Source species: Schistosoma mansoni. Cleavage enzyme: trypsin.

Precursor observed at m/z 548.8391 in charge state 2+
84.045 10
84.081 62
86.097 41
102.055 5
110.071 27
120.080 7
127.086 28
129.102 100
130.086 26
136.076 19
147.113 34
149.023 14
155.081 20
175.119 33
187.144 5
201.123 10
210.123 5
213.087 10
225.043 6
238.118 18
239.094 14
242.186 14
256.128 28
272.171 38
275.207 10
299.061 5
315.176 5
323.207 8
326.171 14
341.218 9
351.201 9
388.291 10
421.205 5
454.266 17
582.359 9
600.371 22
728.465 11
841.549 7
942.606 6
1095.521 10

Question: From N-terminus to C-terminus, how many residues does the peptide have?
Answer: Length: 10 residues.

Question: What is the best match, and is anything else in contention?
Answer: GPTIKPDLKK [0.99]

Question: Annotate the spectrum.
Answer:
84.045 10 ?
84.081 62 immonium K-17
86.097 41 immonium L/I
102.055 5 ?
110.071 27 ?
120.080 7 ?
127.086 28 a2
129.102 100 y1-18
130.086 26 y1-17
136.076 19 ?
147.113 34 y1
149.023 14 ?
155.081 20 b2
175.119 33 ?
187.144 5 ?
201.123 10 ?
210.123 5 ?
213.087 10 ?
225.043 6 ?
238.118 18 b3-18
239.094 14 ?
242.186 14 ?
256.128 28 b3
272.171 38 ?
275.207 10 y2
299.061 5 ?
315.176 5 ?
323.207 8 ?
326.171 14 internal-PDL
341.218 9 ?
351.201 9 b4-18
388.291 10 y3
421.205 5 ?
454.266 17 internal-IKPD
582.359 9 y5-18
600.371 22 y5
728.465 11 y6
841.549 7 y7
942.606 6 ?
1095.521 10 ?

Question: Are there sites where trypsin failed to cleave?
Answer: Cleavage did not occur after K9; the total is 1.

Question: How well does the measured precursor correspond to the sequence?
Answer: By calculation the m/z is 548.8399, which means an error of -1.4 ppm.

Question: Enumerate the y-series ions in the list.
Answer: y1, y2, y3, y5, y6 and y7.